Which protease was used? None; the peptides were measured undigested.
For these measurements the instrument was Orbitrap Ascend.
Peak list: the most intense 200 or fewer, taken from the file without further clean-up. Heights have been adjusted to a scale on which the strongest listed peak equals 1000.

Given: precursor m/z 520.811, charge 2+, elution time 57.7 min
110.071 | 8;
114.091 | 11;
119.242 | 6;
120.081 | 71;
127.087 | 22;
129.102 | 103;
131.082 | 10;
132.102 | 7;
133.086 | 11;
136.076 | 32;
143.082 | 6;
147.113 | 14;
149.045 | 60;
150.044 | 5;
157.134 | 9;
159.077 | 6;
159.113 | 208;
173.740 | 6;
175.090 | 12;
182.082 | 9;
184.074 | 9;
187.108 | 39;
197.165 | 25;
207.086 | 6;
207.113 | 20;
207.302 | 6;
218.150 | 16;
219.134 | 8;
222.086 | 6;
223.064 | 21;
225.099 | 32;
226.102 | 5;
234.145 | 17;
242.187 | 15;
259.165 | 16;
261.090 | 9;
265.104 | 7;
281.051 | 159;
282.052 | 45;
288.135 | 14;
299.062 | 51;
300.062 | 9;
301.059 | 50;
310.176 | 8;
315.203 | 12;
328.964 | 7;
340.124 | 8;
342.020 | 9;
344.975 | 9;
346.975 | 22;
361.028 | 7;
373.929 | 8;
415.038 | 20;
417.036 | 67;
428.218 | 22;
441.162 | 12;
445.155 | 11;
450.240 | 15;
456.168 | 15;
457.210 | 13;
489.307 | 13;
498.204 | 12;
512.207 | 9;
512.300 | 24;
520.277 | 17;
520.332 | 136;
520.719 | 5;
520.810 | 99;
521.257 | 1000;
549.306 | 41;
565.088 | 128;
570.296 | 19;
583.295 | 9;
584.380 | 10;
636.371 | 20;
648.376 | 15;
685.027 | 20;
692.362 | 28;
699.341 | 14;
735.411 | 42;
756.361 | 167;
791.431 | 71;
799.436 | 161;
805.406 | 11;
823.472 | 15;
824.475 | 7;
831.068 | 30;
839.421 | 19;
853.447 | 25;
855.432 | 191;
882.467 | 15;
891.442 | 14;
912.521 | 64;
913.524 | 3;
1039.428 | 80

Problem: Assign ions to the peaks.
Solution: y(1) +K (147.113); y(2) +A (218.150); y(5) +SAI (489.307); y(6) +F (636.371); y(7) +Y (799.436); y(8) +I (912.521); b(2) +KI (242.187); b(7) (823.472); y(1)-H2O (129.102); y(6)-NH3++ (310.176); p-NH3++ (512.300); p++ (520.810); immonium F (120.081); immonium Y (136.076); b(7) M+1 (824.475); y(8) M+1 (913.524)

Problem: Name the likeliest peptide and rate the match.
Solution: KIYFSAIAK - confident, 99%
Probably co-isolated: SVVGELM(ox)YK [z=2] - b(2) (187.108); y(3) (457.210); y(4) (570.296); y(5) (699.341); y(6) (756.361); y(7) (855.432)